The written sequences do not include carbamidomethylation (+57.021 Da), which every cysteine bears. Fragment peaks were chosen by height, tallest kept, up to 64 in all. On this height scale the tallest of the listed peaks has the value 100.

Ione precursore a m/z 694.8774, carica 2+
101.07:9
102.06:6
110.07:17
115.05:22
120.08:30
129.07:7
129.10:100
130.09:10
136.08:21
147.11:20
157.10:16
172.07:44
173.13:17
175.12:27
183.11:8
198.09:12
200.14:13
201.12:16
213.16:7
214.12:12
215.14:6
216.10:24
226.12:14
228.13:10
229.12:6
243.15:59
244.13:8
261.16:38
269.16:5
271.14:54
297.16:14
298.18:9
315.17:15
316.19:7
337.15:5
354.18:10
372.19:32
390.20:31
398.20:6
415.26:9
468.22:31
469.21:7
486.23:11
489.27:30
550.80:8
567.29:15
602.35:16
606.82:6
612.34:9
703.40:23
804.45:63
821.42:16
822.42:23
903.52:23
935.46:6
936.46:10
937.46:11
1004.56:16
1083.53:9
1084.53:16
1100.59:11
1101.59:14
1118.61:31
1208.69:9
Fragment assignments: 129.10 -> y1-H2O; 804.45 -> y7; 243.15 -> a3; 271.14 -> b3; 172.07 -> b2; 261.16 -> y2; 372.19 -> y3-H2O; 1118.61 -> y10; 468.22 -> b5-H2O; 390.20 -> y3; 489.27 -> y4; 216.10 -> NT internal; 903.52 -> y8; 703.40 -> y6; 115.05 -> b1; 147.11 -> y1; 173.13 -> TV-CO internal; 602.35 -> y5; 157.10 -> GV internal; 1004.56 -> y9; 201.12 -> TV internal; 567.29 -> b6-H2O; 315.17 -> VNT internal; 297.16 -> VNT-H2O internal; 1101.59 -> y10-NH3; 198.09 -> NT-H2O internal; 214.12 -> VN internal; 1100.59 -> y10-H2O; 486.23 -> b5; 130.09 -> y1-NH3; 415.26 -> VTTL internal; 298.18 -> TTL-H2O internal; 244.13 -> y2-NH3; 183.11 -> TV-H2O internal; 550.80 -> y10-H2O++; 213.16 -> LV internal; 316.19 -> TTL internal; 215.14 -> TL internal; 102.06 -> immonium E; 229.12 -> VE internal
Rank 1: [Carbamyl]-AGVNTVTTLVENK
Est. probability: 0.90
PTMs: carbamylation on the N-terminus
Calculated mass: 1387.7307 Da
Intensity explained: 75%
Bonds covered: 12 of 12
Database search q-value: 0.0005
Residues the ladder does not order: none

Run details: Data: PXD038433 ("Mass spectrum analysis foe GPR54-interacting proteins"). The origin of the sample is Mus musculus. Protease for the digest: trypsin. Peptides were fragmented with HCD and the spectra were recorded on Q Exactive.